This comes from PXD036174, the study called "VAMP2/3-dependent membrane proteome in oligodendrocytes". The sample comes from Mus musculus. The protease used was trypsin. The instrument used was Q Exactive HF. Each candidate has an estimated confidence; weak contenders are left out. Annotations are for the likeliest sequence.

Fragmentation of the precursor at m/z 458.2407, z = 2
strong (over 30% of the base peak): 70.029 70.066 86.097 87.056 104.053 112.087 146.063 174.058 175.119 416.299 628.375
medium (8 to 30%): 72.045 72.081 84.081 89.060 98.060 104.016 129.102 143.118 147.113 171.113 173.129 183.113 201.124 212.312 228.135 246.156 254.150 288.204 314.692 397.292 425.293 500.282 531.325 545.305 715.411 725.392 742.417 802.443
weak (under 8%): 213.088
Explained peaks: 147.113 is y1 +K; 416.299 is y3 +LR; 531.325 is y4 +D; 628.375 is y5 +P; 314.692 is y5++; 742.417 is y6 +N; 174.058 is b1 +[Acetyl]-M; 129.102 is y1-H2O; 725.392 is y6-NH3; 146.063 is a1; 213.088 is int(PD); 70.066 is Imm-P; 84.081 is Imm-K-NH3; 86.097 is Imm-L/I; 87.056 is Imm-N; 104.053 is Imm-M; 112.087 is Imm-R-NH3
Candidates:
* [Acetyl]-MNPDLRK	99%
Modified residues: acetylation on the N-terminus
Chemical formula: C38H66N12O12S
Mass error: +2.7 ppm
Share of listed intensity explained: 68%
Cleavages seen: 5 of 6
Precursor neutral mass: 914.467 Da